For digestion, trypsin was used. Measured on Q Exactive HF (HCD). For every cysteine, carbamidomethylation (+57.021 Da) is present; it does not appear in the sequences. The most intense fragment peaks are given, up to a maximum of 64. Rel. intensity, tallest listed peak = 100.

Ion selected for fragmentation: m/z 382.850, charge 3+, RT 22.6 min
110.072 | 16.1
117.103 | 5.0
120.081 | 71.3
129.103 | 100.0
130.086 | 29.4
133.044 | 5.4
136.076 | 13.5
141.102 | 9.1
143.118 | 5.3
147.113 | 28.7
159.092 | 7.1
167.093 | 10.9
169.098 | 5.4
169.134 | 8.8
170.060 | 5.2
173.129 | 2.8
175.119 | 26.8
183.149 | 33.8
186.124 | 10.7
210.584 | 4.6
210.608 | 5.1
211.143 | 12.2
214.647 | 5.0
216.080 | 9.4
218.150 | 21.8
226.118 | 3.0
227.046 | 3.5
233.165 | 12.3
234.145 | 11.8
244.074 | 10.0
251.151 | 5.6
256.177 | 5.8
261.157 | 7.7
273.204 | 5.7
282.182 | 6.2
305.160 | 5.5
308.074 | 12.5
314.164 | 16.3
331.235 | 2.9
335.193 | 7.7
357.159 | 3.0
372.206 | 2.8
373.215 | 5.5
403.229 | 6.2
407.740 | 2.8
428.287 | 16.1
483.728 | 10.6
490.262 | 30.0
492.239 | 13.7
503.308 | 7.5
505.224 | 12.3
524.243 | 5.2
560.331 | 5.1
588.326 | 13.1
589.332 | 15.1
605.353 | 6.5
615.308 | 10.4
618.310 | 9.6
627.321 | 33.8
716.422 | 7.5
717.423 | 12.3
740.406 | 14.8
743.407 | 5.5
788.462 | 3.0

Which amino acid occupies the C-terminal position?
R, arginine.

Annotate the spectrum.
[(175.12, "y1 +R"), (403.23, "y3 +LD"), (490.26, "y4 +S"), (627.32, "y5 +H"), (314.16, "y5(2+)"), (740.41, "y6 +I"), (524.24, "y8(2+) +CM[Oxidation]"), (305.16, "y5-18(2+)"), (492.24, "y8-64(2+)"), (110.07, "H immonium"), (133.04, "C(cam) immonium")]

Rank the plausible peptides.
* VCM[Oxidation]IHSLDR (0.99)